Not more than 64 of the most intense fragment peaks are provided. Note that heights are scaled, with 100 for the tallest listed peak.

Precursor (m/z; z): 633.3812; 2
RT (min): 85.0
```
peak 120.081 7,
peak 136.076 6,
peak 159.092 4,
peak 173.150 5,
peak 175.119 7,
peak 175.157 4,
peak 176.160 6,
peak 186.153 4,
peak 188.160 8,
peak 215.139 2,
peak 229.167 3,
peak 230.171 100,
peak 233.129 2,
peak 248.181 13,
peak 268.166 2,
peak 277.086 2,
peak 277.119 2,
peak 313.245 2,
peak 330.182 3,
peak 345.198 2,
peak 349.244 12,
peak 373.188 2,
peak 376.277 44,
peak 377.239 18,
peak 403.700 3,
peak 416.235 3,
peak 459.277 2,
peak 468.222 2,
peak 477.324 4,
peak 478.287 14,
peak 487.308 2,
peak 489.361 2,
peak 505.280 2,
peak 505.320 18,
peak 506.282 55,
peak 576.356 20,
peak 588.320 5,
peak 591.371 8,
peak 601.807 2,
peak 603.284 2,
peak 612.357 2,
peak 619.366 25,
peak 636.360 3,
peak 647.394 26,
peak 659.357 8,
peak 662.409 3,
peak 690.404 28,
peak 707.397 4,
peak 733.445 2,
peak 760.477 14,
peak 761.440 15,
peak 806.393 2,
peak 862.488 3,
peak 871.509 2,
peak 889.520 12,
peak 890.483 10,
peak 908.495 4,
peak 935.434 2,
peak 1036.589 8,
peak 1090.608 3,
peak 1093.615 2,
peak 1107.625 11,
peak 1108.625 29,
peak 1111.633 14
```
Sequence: [TMT6plex]-FEIAAEK[TMT6plex] [0.99]
Elemental formula: C53[13C]8H98N10[15N]2O16
Calculated mass: 1264.7433 Da
Error: +3.6 ppm
Explained intensity: 69%
Bonds covered: 6 of 6
From protein: Phytanoyl-CoA hydroxylase-interacting protein-like (Phyhipl, Q8BGT8)
Order not fixed by the main ion series: none
Peaks accounted for:
120.08,immonium F
230.17,intact tag
349.24,a1
376.28,y1
377.24,b1
478.29,a2
487.31,y2-18
505.32,y2
506.28,b2
576.36,y3
591.37,a3
619.37,b3
647.39,y4
662.41,a4
690.40,b4
733.45,a5
760.48,y5
761.44,b5
862.49,a6
871.51,y6-18
889.52,y6
890.48,b6

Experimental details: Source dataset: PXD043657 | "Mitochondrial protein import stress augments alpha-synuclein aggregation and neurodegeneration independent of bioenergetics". The sample under study is from Mus musculus. Peptides were generated by digestion with trypsin. Instrument = Orbitrap Fusion Lumos.